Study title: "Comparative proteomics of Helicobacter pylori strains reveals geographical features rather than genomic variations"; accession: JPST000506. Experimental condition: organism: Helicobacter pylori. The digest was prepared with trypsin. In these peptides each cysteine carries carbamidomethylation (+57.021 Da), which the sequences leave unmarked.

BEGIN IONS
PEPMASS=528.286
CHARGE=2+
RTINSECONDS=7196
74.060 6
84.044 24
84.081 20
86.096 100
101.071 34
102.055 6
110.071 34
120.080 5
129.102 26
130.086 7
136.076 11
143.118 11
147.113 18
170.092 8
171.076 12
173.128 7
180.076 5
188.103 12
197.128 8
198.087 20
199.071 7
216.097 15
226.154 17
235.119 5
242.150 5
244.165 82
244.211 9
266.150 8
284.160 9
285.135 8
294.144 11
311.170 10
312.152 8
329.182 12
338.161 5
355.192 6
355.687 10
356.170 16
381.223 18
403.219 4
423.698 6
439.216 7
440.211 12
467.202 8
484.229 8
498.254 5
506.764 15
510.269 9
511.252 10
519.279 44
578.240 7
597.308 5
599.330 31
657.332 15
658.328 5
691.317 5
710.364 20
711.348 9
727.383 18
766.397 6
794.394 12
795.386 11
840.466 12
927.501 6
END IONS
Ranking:
1. QSIQAFHPK (99%)
Modified residues: none | Elemental formula: C48H74N14O13 | Theoretical neutral mass: 1054.5560 Da | Explained intensity: 78% | Cleavages seen: 7 of 8 | Measured neutral mass: 1054.557 Da | Order not fixed by the main ion series: A5-F6
Fragment assignments: [(86.096, "L/I immonium"), (244.165, "y2"), (519.279, "parent-H2O^2+"), (110.071, "H immonium"), (101.071, "a1"), (599.330, "y5"), (129.102, "y1-H2O"), (84.044, "Q-NH3 immonium"), (710.364, "y6-NH3"), (198.087, "b2-H2O"), (84.081, "K-NH3 immonium"), (147.113, "y1"), (727.383, "y6"), (381.223, "y3"), (226.154, "y2-H2O"), (356.170, "int(AFH)"), (216.097, "b2"), (657.332, "b6-H2O"), (794.394, "b7-H2O"), (440.211, "b4-NH3"), (840.466, "y7"), (329.182, "b3"), (188.103, "a2"), (795.386, "b7-NH3"), (311.170, "b3-H2O"), (511.252, "b5-NH3"), (355.687, "y6-NH3^2+"), (510.269, "b5-H2O"), (312.152, "b3-NH3"), (484.229, "int(QAFH)"), (285.135, "int(FH)"), (130.086, "y1-NH3"), (199.071, "b2-NH3"), (927.501, "y8"), (242.150, "int(IQ)"), (658.328, "b6-NH3"), (120.080, "F immonium"), (235.119, "int(HP)")]